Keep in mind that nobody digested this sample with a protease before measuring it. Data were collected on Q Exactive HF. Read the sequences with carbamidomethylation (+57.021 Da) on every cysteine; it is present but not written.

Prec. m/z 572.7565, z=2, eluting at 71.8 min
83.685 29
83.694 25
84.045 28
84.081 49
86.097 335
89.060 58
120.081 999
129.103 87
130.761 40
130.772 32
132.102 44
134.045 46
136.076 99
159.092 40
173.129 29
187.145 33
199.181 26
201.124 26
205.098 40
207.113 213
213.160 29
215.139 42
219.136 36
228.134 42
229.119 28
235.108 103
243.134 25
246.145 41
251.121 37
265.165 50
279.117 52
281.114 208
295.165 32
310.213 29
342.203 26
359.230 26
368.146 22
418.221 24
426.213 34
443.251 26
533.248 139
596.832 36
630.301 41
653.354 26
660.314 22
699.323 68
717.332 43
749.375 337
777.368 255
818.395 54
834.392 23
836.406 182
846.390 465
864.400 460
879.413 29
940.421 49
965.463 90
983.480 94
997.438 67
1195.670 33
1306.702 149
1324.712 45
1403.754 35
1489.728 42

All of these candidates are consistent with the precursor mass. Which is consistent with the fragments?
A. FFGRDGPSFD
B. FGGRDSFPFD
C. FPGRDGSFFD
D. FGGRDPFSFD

FGGRDPFSFD, candidate D. Matches among the b and y ions: 6 for A, 8 for B, 6 for C and 11 for D.

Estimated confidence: 0.99
Fragment matches: imm. F (120.081), b8-H2O (846.390), b8 (864.400), a7 (749.375), b7 (777.368), int(FS-CO) (207.113), y2 (281.114), a8 (836.406), b5 (533.248), int(FS) (235.108), y9 (997.438), y8 (940.421), y1 (134.045), b6 (630.301), b2 (205.098), int(GRDP) (426.213), b4 (418.221), y3 (368.146)